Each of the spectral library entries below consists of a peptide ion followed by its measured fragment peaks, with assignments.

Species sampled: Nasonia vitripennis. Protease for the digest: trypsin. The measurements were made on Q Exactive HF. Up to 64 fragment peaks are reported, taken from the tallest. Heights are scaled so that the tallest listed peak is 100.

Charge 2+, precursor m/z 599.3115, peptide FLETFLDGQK
1103.555 | 3.66; 1050.540 | 6.26 = y9; 983.600 | 1.24; 982.617 | 2.28; 937.460 | 47.05 = y8; 935.408 | 2.72;
934.451 | 3.00; 920.443 | 6.05; 919.452 | 13.87 = y8-18; 901.443 | 1.48; 869.529 | 4.88; 859.492 | 1.33;
808.417 | 24.99 = y7; 803.371 | 1.24; 791.384 | 1.41 = y7-17; 756.433 | 4.09; 746.416 | 6.00; 707.371 | 13.49 = y6;
637.290 | 4.11; 631.387 | 2.77; 560.301 | 12.08 = y5; 548.249 | 6.62; 491.246 | 1.45 = b4; 473.235 | 1.54 = b4-18;
461.279 | 3.05; 447.219 | 14.28 = y4; 390.201 | 3.14 = b3; 378.166 | 1.35 = internal ETF; 376.186 | 1.48 = internal FLD; 360.154 | 3.25 = internal ETF-18;
332.192 | 21.45 = y3; 315.165 | 1.41 = y3-17; 261.159 | 31.88 = b2; 258.144 | 1.44 = y2-17; 249.122 | 3.75 = internal TF; 245.075 | 2.79;
243.132 | 4.59 = internal LE; 242.148 | 1.62; 233.164 | 99.02 = a2; 229.116 | 1.65 = internal LD; 227.174 | 1.60; 226.117 | 2.61;
221.128 | 3.08 = internal TF-28; 219.149 | 1.62; 215.139 | 11.18 = internal LE-28; 215.019 | 1.35; 213.086 | 3.26; 199.180 | 2.77;
187.143 | 5.61; 185.091 | 1.41; 175.119 | 6.77; 155.081 | 5.05; 147.113 | 6.86 = y1; 143.117 | 3.54;
136.076 | 7.21; 130.086 | 2.93 = y1-17; 129.102 | 11.63 = y1-18; 120.081 | 100.00 = imm. F; 110.071 | 3.91; 102.055 | 3.98 = imm. E;
101.071 | 1.36 = imm. Q; 86.097 | 56.05 = imm. L/I; 84.081 | 8.20 = imm. K-17; 84.044 | 3.72 = imm. E-18
Assignment confidence: near certain

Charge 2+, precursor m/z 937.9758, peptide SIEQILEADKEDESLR
1585.794 | 10.23; 1472.714 | 24.39; 1417.712 | 18.69 = y12; 1351.562 | 11.99; 1319.634 | 12.43; 1304.629 | 57.20 = y11;
1252.486 | 90.48; 1251.483 | 45.12; 1235.486 | 14.19; 1234.502 | 10.46; 1191.544 | 39.99 = y10; 1163.577 | 9.77;
1105.397 | 54.76; 1104.414 | 43.44; 1088.377 | 10.68; 1087.373 | 10.59; 1062.504 | 33.10 = y9; 1041.536 | 34.53;
1034.376 | 39.54; 1033.369 | 35.63; 1020.485 | 23.76; 1014.474 | 12.82; 991.467 | 18.82 = y8; 977.487 | 12.68;
950.462 | 9.70; 949.443 | 10.11; 929.474 | 17.74; 919.327 | 29.71; 878.406 | 14.59; 876.443 | 18.78 = y7;
838.414 | 15.95 = y14^2 iso1; 837.917 | 14.09 = y14^2; 773.395 | 12.62 = y13^2; 727.448 | 11.26; 626.747 | 19.60; 622.214 | 19.23;
604.204 | 62.14; 576.209 | 12.75; 573.240 | 12.04; 571.308 | 19.42 = b5; 523.148 | 48.78; 505.137 | 100.00;
504.277 | 13.38 = y4; 495.154 | 10.06; 458.221 | 27.01 = b4; 457.228 | 14.22; 444.199 | 17.33; 436.115 | 39.26;
418.105 | 14.81; 359.193 | 10.62; 330.165 | 11.46 = b3; 307.073 | 38.19; 284.170 | 13.80; 279.079 | 29.35;
258.108 | 18.23; 201.122 | 23.72 = b2; 199.071 | 18.67; 175.118 | 17.65 = y1; 173.128 | 18.50 = a2; 172.071 | 10.66;
147.112 | 18.62; 136.075 | 10.27; 130.086 | 10.01; 129.102 | 24.30
Assignment confidence: very likely

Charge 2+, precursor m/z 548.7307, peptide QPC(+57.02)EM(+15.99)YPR
871.340 | 22.27 = y6; 867.368 | 11.00; 807.341 | 26.99 = y6-64; 732.427 | 6.34; 720.328 | 8.33; 711.305 | 19.47 = y5;
647.315 | 8.16 = y5-64; 645.198 | 7.19 = b5-17; 604.343 | 26.99; 596.340 | 5.98; 582.269 | 9.93 = y4; 560.307 | 7.29;
539.720 | 63.16 = precursor-18^2; 518.273 | 9.34 = y4-64; 507.727 | 100.00; 498.161 | 9.77 = b4-17; 435.758 | 5.53; 435.242 | 39.65;
404.179 | 5.91; 369.122 | 24.30 = b3-17; 302.505 | 9.04; 290.080 | 9.92; 272.171 | 82.96 = y2; 262.083 | 8.18;
255.146 | 5.86 = y2-17; 228.133 | 6.82; 215.357 | 8.57; 209.092 | 22.49 = b2-17; 208.108 | 30.60 = b2-18; 199.071 | 5.68;
191.117 | 5.71; 181.097 | 26.29; 175.119 | 28.72 = y1; 147.112 | 55.09; 136.076 | 27.77 = imm. Y; 133.043 | 22.99 = imm. C(cam);
130.086 | 22.73; 129.102 | 61.80; 120.081 | 5.35; 114.593 | 5.69; 110.072 | 27.04; 107.703 | 6.29;
102.055 | 6.21 = imm. E; 86.097 | 76.39; 84.081 | 26.69
Assignment confidence: near certain

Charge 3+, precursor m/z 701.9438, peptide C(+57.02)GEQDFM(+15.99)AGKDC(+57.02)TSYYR
1220.530 | 12.45 = y10; 1190.528 | 28.24; 1149.502 | 16.89 = y9; 1144.636 | 16.69; 1126.526 | 9.21; 1101.504 | 64.23;
1093.471 | 11.06; 1075.541 | 15.63; 1073.604 | 14.96; 1001.496 | 9.46; 964.379 | 31.16 = y7; 940.896 | 11.10;
916.972 | 9.48; 912.401 | 9.74; 893.427 | 10.58; 888.429 | 17.64; 887.416 | 12.67; 879.870 | 9.57;
870.861 | 17.22 = y14-17^2; 850.377 | 9.96; 849.350 | 16.27 = y6; 838.856 | 12.02; 835.444 | 10.56; 832.413 | 11.47;
815.329 | 16.28 = y13^2; 783.337 | 16.16 = y13-64^2; 758.346 | 9.71; 757.828 | 14.87 = y12^2; 756.389 | 22.06; 730.357 | 16.19;
726.320 | 10.37 = y12-64^2 iso1; 725.823 | 9.26 = y12-64^2; 697.000 | 12.88; 695.678 | 11.61; 693.869 | 27.33; 693.378 | 20.01;
692.872 | 11.61; 689.317 | 11.19 = y5; 684.291 | 11.12 = y11^2; 681.348 | 19.30; 669.326 | 10.16; 658.344 | 12.33;
620.777 | 9.09; 595.765 | 100.00; 588.279 | 14.80 = y4; 586.755 | 14.55; 575.253 | 10.99 = y9^2; 563.766 | 9.34;
551.256 | 19.90; 531.278 | 15.06; 430.228 | 19.21; 347.101 | 24.43 = b3; 302.148 | 12.30; 284.137 | 10.55;
274.155 | 46.78; 270.144 | 10.83; 218.059 | 24.72 = b2; 204.134 | 11.99; 201.122 | 9.66; 199.107 | 13.20;
186.123 | 10.45; 185.164 | 20.94; 175.119 | 26.74 = y1; 147.113 | 23.86
Assignment confidence: near certain

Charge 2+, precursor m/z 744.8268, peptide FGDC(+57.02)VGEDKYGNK
1342.587 | 8.34; 1230.667 | 15.87; 1229.543 | 7.47; 1151.538 | 23.18; 1056.574 | 8.60; 1037.497 | 14.31;
1010.515 | 11.07; 1009.497 | 27.90 = y9; 976.453 | 14.08; 950.468 | 8.44; 910.427 | 100.00 = y8; 893.413 | 11.21 = y8-17;
892.426 | 9.37 = y8-18; 853.409 | 8.25 = y7; 736.341 | 15.19; 735.831 | 12.28 = precursor-18^2; 735.401 | 14.71; 724.366 | 14.51 = y6;
716.392 | 22.26; 692.360 | 10.65; 671.286 | 20.31 = y12^2; 658.379 | 7.82; 656.337 | 28.14; 644.801 | 39.04;
642.778 | 13.26 = y11^2; 630.290 | 9.49; 609.336 | 18.76 = y5; 585.271 | 19.25 = y10^2; 579.228 | 8.86 = b5; 560.308 | 7.67;
551.227 | 12.52 = a5; 488.215 | 7.50; 481.237 | 19.34 = y4; 480.154 | 19.61 = b4; 460.223 | 7.32; 452.161 | 9.27 = a4;
431.264 | 7.58; 389.147 | 11.38; 341.148 | 7.70; 338.185 | 16.70; 337.151 | 14.62; 333.087 | 12.17 = internal GDC(+57.02);
332.192 | 12.30; 320.173 | 11.22; 320.126 | 26.95 = b3; 318.176 | 17.78 = y3; 276.067 | 8.87 = internal DC(+57.02); 260.198 | 15.81;
252.111 | 8.40; 240.135 | 7.90; 232.112 | 11.48; 218.151 | 8.56; 213.161 | 9.36; 205.098 | 10.73 = b2;
200.140 | 9.04; 185.165 | 13.93; 175.119 | 14.10; 173.129 | 10.91; 147.113 | 39.86 = y1; 133.044 | 10.51 = imm. C(cam);
130.087 | 19.52 = y1-17; 129.102 | 78.77 = y1-18; 120.081 | 43.63 = imm. F; 110.072 | 38.62
Assignment confidence: near certain